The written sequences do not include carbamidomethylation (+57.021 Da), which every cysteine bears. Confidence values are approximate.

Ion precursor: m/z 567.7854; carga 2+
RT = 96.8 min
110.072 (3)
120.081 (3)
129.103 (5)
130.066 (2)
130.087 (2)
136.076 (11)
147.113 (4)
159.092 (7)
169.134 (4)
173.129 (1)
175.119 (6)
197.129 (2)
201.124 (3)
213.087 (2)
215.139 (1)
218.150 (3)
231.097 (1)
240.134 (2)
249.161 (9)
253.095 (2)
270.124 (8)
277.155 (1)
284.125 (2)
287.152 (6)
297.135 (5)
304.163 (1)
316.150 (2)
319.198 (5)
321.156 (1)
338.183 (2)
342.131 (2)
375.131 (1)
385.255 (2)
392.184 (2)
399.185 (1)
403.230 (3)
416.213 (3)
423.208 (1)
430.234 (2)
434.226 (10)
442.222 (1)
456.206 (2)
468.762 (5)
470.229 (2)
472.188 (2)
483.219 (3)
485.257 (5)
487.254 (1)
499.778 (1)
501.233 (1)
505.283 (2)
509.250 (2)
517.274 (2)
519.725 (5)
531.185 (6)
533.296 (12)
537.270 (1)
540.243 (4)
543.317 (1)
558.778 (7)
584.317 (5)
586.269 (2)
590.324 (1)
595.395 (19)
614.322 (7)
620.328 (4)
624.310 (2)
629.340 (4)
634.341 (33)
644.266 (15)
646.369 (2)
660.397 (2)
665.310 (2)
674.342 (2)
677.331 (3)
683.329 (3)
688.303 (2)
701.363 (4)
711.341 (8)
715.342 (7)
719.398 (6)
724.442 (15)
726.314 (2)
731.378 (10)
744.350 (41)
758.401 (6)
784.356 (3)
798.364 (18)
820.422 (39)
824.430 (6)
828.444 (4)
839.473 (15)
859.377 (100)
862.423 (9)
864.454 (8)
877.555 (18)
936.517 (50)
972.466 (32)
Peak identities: 129.10 is y1-H2O, 130.09 is y1-NH3, 147.11 is y1, 159.09 is immonium W, 201.12 is y2-NH3, 218.15 is y2, 287.15 is a2, 297.14 is b2-H2O, 316.15 is TVD internal, 319.20 is y3, 416.21 is y4-H2O, 434.23 is y4, 483.22 is b3-H2O, 533.30 is y5, 558.78 is precursor-H2O++, 634.34 is y6, 683.33 is b5-H2O, 798.36 is b6-H2O, 820.42 is y7
Rank 1: QWWTVDTAK
Certainty: very high, 99%
Modifications: none; Elemental formula: C53H75N13O15; Calculated monoisotopic mass: 1133.5506 Da; Precursor mass error: +5.0 ppm; Intensity explained: 24%; Backbone bonds with an ion: 7 of 8; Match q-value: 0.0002; Protein match: Trans-2,3-enoyl-CoA reductase, putative (BN1205_032720, A0A0F7USI8); Position in protein: 42-50; Observed mass: 1133.556 Da; Stretches of unproven order: Q1-W2
Further peaks fit a co-eluting peptide: YLDCVFYR/2 at m/z 568.27, with 175.12 is y1, 277.16 is b2, 338.18 is y2, 392.18 is b3, 584.32 is y4, 744.35 is y5, 859.38 is y6, 972.47 is y7

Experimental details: Organisms in this study: Homo sapiens and Toxoplasma gondii RH. Recorded for this sample: strain: RH AP2XII-1 mAID / AP2XI-2 mAID; material: infected human foreskin fibroblast cells; genotype: AP2XII-1 and AP2XI-2 conditional double knockdown (auxin-inducible degron); treatment: indole-3-acetic acid (AP2 depletion); time: 48 h; medium: DMEM with 10% fetal bovine serum. The protease used was trypsin. Data were collected on Q Exactive HF.